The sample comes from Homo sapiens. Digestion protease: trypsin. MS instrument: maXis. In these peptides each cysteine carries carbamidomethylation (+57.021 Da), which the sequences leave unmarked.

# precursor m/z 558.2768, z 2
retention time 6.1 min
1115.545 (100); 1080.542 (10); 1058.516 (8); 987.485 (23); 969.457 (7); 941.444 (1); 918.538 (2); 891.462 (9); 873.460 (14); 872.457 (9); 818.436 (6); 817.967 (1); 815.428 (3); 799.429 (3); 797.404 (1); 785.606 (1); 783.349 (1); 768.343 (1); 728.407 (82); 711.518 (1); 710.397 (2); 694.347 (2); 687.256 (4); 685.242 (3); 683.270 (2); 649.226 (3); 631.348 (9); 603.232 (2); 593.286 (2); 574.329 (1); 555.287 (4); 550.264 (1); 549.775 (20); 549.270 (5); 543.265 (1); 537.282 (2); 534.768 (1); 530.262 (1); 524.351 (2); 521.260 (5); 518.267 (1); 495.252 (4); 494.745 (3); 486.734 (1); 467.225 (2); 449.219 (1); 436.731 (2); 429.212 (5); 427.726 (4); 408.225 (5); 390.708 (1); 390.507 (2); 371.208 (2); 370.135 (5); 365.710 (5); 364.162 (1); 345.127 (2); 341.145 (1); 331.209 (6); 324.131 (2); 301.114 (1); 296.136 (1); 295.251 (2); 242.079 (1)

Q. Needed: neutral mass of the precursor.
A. 1114.539 Da, from (m/z − 1.00728) × 2.

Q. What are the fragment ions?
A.
m/z 331.209: y3
m/z 574.329: y5
m/z 631.348: y6
m/z 728.407: y7
m/z 815.428: y8
m/z 408.225: y8++
m/z 872.457: y9
m/z 436.731: y9++
m/z 987.485: y10
m/z 1058.516: y11
m/z 301.114: b4
m/z 941.444: b11
m/z 429.212: y4-NH3
m/z 710.397: y7-H2O
m/z 427.726: y9-H2O++
m/z 969.457: y10-H2O
m/z 521.260: y11-NH3++
m/z 370.135: b5-H2O
m/z 549.270: p-H2O++
m/z 1115.545: p

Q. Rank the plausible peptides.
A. GADGSPGKDGVR (secure)

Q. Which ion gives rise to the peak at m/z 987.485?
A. Ion: y10. m/z: 987.485. Corresponds to the last 10 residues (DGSPGKDGVR), charge 1+.

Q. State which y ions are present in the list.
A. y3, y5, y6, y7, y8, y9, y10 and y11.